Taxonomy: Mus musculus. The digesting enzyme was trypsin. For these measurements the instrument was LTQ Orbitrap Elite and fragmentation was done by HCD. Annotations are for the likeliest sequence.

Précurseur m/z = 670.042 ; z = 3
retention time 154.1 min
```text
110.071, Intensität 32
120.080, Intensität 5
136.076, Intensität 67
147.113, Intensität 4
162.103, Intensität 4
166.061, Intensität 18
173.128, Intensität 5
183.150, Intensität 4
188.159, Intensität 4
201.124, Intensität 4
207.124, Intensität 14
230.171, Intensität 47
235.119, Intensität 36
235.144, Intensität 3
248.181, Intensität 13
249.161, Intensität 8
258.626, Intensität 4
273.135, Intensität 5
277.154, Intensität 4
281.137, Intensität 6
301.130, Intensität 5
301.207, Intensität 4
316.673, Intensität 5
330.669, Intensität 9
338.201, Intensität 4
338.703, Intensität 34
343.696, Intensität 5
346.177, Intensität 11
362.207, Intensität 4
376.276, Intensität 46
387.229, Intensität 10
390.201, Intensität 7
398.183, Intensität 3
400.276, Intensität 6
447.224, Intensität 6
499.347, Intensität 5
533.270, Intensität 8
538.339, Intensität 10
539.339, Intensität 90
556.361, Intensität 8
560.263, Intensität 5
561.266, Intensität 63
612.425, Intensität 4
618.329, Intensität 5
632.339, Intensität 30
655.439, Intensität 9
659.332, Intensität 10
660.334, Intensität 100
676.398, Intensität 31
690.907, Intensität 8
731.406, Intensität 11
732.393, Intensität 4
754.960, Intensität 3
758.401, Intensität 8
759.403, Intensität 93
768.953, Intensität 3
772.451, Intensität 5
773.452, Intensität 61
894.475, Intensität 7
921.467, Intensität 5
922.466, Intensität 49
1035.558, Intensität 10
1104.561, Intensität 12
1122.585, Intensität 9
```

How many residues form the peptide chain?
Number of residues: 13.

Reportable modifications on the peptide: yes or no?
Yes - a TMT 6/10/11-plex tag on the N-terminus, carbamidomethylation on C1 and a TMT 6/10/11-plex tag on K13.

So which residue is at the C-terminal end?
Lysine, written K.

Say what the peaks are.
- 376.276: y(1) +K(tmt)
- 539.339: y(2) +Y
- 676.398: y(3) +H
- 338.703: y(3)(2+)
- 773.452: y(4) +P
- 387.229: y(4)(2+)
- 390.201: b(1) +(tmt)-C(cam)
- 447.224: b(2) +G
- 561.266: b(3) +N
- 660.334: b(4) +V
- 759.403: b(5) +V
- 922.466: b(6) +Y
- 1035.558: b(7) +I
- 1122.585: b(8) +S
- 772.451: y(11)-18(2+)
- 362.207: a(1)
- 533.270: a(3)
- 632.339: a(4)
- 731.406: a(5)
- 894.475: a(6)
- 173.128: internal IS-28
- 201.124: internal IS
- 207.124: internal PH-28
- 235.119: internal PH
- 249.161: internal YI-28
- 273.135: internal HY-28
- 277.154: internal YI
- 301.130: internal HY
- 398.183: internal PHY
- 110.071: imm(H)
- 136.076: imm(Y)
- 230.171: cleaved tag

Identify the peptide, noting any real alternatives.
{"(tmt)-C(cam)GNVVYISIPHYK(tmt)": "99%"}

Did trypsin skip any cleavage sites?
No.

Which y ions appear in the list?
y1, y2, y3 and y4.

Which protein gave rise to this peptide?
La-related protein 7 (Larp7, Q05CL8), residues 142 to 154 (other genes whose proteins hold it: 1).

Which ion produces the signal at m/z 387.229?
m/z 387.229 = y(4)(2+); the last 4 residues (PHYK), charge 2+.